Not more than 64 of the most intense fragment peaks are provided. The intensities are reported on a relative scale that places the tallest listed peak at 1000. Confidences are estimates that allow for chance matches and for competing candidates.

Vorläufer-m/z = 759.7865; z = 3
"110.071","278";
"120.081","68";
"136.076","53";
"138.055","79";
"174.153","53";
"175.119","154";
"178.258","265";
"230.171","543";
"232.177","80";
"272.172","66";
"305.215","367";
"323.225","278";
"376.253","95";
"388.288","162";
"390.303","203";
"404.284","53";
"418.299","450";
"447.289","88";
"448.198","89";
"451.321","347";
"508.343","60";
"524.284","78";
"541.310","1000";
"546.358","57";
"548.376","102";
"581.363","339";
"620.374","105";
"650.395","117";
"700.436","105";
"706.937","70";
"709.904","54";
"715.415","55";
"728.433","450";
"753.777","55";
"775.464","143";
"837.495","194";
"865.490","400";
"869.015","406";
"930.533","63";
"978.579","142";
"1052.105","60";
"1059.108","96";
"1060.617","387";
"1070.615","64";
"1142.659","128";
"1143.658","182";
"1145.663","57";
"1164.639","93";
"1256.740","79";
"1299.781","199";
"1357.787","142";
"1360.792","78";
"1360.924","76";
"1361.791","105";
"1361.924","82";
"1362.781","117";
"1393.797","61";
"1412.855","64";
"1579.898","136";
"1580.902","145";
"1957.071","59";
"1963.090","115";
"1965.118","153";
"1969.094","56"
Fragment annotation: 110.071 (Imm-H); 120.081 (Imm-F); 136.076 (Imm-Y); 305.215 (tag ion); 390.303 (a1); 418.299 (b1); 448.198 (YFH internal); 451.321 (y1); 581.363 (b2); 650.395 (y6^2+); 700.436 (a3); 706.937 (y7^2+); 728.433 (b3); 753.777 (parent-H2O^3+); 775.464 (y8^2+); 837.495 (a4); 865.490 (b4); 930.533 (y10^2+); 978.579 (b5); 1164.639 (b7); 1299.781 (y6); 1412.855 (y7)
Plausible peptides:
- [TMTpro]-LYFHIGETEK[TMTpro]K[TMTpro]: confident, 99%
Modifications: a TMTpro tag on the N-terminus, a TMTpro tag on K10 and a TMTpro tag on K11 | Chemical formula: C88[13C]21H172N18[15N]6O27 | Intensity explained: 41% | Bonds covered: 7 of 10 | Protein match: Transmembrane emp24 domain-containing protein 9 (Tmed9, Q99KF1) | Protein positions: 38-48 | Protein's organism: Mus musculus | Precursor neutral mass: 2276.338 Da | Peptide ends: one end was not made by the enzyme

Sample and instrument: Material from Mus musculus was analysed. Conditions of this sample: material: heart. Proteins were digested with trypsin. Acquisition: HCD on Orbitrap Fusion Lumos.